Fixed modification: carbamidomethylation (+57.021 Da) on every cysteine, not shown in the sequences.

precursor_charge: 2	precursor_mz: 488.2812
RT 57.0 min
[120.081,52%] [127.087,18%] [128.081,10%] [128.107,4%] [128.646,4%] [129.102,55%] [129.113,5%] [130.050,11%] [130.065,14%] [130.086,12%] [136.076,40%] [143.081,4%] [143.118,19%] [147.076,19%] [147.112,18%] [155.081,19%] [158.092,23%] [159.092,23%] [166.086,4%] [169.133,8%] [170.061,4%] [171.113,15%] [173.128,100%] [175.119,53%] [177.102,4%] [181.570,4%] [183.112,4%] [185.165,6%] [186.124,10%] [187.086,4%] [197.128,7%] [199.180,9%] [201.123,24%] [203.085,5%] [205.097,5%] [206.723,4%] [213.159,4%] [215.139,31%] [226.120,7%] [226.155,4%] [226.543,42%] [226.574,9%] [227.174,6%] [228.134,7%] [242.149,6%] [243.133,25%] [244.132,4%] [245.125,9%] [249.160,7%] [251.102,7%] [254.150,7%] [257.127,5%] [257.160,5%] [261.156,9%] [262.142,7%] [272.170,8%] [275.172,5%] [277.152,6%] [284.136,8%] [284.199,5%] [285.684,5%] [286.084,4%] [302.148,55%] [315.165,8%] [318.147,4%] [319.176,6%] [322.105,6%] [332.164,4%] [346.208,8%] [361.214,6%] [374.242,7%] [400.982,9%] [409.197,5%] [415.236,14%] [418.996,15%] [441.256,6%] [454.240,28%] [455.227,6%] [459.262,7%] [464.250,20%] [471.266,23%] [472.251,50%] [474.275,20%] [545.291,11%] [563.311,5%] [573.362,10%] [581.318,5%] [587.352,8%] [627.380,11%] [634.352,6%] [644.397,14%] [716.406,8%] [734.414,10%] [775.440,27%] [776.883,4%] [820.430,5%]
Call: TVMAVLVDK
Certainty: confident
PTMs: none; Formula: C43H78N10O13S; Bond coverage: 6 of 8; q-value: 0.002; Protein: Iron-only hydrogenase system regulator (CBS1_09575, A0ABX5QU34); Protein's organism: Fervidobacterium changbaicum; Residues whose order the peaks leave open: T1-V2, V5-L6
Peak assignments: 173.13: a(2) | 129.10: y(1)-H2O | 775.44: y(7) | 201.12: b(2) | 147.11: y(1) | 644.40: y(6) | 130.09: y(1)-NH3 | 627.38: y(6)-NH3 | 573.36: y(5) | 262.14: y(2) | 361.21: y(3) | 332.16: b(3) | 244.13: y(2)-H2O | 183.11: b(2)-H2O

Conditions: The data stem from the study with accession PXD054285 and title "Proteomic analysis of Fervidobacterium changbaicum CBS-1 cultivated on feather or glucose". Sample organism: Fervidobacterium changbaicum. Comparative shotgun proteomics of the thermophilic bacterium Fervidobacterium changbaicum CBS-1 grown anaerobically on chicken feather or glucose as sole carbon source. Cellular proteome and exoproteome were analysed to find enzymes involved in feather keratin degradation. Sample details: strain: CBS-1; genome: CP026721. Peptides were generated by digestion with trypsin. These spectra were measured on Orbitrap Exploris 480.